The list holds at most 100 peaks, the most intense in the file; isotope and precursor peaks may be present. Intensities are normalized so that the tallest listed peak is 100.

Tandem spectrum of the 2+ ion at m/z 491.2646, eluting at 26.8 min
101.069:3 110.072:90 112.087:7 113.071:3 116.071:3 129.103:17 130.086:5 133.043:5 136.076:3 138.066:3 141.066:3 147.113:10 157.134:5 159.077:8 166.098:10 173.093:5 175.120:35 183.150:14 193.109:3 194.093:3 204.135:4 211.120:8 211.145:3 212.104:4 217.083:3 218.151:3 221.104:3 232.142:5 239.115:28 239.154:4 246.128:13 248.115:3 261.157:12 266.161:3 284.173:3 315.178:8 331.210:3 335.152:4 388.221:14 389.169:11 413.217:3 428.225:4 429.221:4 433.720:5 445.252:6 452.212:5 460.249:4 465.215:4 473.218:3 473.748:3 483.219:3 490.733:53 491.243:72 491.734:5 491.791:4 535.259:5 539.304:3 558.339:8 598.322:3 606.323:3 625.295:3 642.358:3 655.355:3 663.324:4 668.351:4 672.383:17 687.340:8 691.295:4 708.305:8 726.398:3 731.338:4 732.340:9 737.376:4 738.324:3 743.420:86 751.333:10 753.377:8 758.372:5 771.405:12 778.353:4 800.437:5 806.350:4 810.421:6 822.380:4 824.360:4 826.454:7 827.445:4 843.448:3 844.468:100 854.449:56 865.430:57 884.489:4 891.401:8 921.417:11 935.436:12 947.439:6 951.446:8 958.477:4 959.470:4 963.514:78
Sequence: HTANINVGR
Estimated confidence: very high, 99%
Molecular formula: C40H68N16O13; Matched intensity: 36%; Backbone bonds with an ion: 8 of 8; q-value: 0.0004; Protein: Alpha-carbonic anhydrase domain-containing protein (g.42336, A0A1B6GVU7); Position in protein: 328-336; Order not fixed by the main ion series: none
Peaks accounted for: immonium H = 110.072, immonium R-NH3 = 112.087, y1 = 175.120, a2 = 211.120, b2-H2O = 221.104, y2 = 232.142, b2 = 239.115, y3 = 331.210, internal ANIN = 413.217, y4-NH3 = 428.225, y4 = 445.252, y5 = 558.339, y6-NH3 = 655.355, y6 = 672.383, y7-NH3 = 726.398, y7 = 743.420, y8-H2O = 826.454, y8-NH3 = 827.445, y8 = 844.468

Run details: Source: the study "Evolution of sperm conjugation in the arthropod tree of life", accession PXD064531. Sample details: organism: Cuerna striata; material: spermatostyles (pooled from several males); extract: SDS-PAGE gel slice, in-gel tryptic digest; fraction: gel slice 3. Proteolysis: trypsin. Mass spectrometer used: Orbitrap Fusion Lumos.